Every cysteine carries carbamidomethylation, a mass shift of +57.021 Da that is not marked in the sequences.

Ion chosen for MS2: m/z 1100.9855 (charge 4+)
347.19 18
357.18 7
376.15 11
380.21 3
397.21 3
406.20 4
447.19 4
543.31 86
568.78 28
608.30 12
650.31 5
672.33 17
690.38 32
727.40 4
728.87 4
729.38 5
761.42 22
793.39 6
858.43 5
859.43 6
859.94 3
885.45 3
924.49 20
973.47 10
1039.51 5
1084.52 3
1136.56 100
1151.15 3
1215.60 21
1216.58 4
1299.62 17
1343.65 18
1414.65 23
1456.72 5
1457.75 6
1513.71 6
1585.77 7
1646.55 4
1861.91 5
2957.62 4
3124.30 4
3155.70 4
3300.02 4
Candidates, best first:
1) NEIKELMDELQIEYIDMGCDCGSGSVDYPDYAFPVAEK 0.99
Mods: only the fixed ones
Error: -0.6 ppm
Intensity explained: 90%
Bond coverage: 19 of 37
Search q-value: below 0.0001
Protein: Putative sugar phosphate isomerase YwlF (ywlF, P39156)
Measured neutral mass: 4399.913 Da
Order not fixed by the main ion series: N1-I3, K4-L6, E9-L10, Y14-I15, D16-S25, P34-V35, A36-K38
Assignments: {"y3": 347.19, "b3": 357.18, "internal DYP": 376.15, "internal PVAE": 397.21, "internal IEY": 406.20, "internal PDYA": 447.19, "y5": 543.31, "y10(2+)": 568.78, "b10(2+)": 608.30, "y11(2+)": 650.31, "b11(2+)": 672.33, "y6": 690.38, "b6": 727.40, "b12(2+)": 728.87, "y7": 761.42, "b13(2+)": 793.39, "b7": 858.43, "y8": 924.49, "b8": 973.47, "y9": 1039.51, "y10": 1136.56, "b10": 1215.60, "y11": 1299.62, "b11": 1343.65, "y12": 1414.65, "b12": 1456.72, "y13": 1513.71, "b13": 1585.77, "b15": 1861.91}

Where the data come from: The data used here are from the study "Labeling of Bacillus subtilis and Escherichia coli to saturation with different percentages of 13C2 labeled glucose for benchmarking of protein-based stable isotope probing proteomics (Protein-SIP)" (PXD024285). Organisms in this study: Escherichia coli and Bacillus subtilis subsp. subtilis 6051-HGW. Recorded for this sample: strain: ATCC 6051; material: cells; medium: Bacillus minimal medium with glucose; treatment: glucose-2-13C labeling; dose: 0% 13C2 glucose (natural abundance). Digestion of the proteins employed trypsin. Instrument = Q Exactive Plus; fragmentation = HCD.